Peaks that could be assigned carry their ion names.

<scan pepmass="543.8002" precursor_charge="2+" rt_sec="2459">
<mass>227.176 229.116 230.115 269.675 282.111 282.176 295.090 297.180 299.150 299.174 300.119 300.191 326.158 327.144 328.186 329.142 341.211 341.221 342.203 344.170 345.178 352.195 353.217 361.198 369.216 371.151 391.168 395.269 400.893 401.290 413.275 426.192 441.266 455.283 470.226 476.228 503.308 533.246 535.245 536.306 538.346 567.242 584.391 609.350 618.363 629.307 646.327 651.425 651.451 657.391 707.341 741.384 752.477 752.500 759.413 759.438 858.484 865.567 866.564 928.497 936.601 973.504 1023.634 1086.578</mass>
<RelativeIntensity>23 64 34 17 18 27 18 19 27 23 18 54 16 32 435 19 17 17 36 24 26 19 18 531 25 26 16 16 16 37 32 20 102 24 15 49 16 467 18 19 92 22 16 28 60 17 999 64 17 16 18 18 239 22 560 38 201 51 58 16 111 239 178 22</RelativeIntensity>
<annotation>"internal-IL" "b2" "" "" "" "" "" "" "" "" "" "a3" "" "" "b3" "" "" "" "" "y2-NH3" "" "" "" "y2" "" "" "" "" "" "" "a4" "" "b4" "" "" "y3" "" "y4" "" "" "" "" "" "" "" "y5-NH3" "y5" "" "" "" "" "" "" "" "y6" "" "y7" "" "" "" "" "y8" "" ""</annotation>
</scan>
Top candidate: LDVILGDWR, 99%
Monoisotopic mass: 1085.5869 Da; Precursor mass error: -1.0 ppm; Intensity explained: 69%; Cleavages seen: 7 of 8; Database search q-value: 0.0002; From protein: histidine kinase (CCNA_01846, A0A0H3C988); Measured neutral mass: 1085.586 Da; Order not fixed by the main ion series: W8-R9

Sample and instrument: Derived from Caulobacter vibrioides NA1000. Experimental condition: strain: NA1000; material: whole cells. The enzyme used for digestion was trypsin. The instrument used was timsTOF Pro.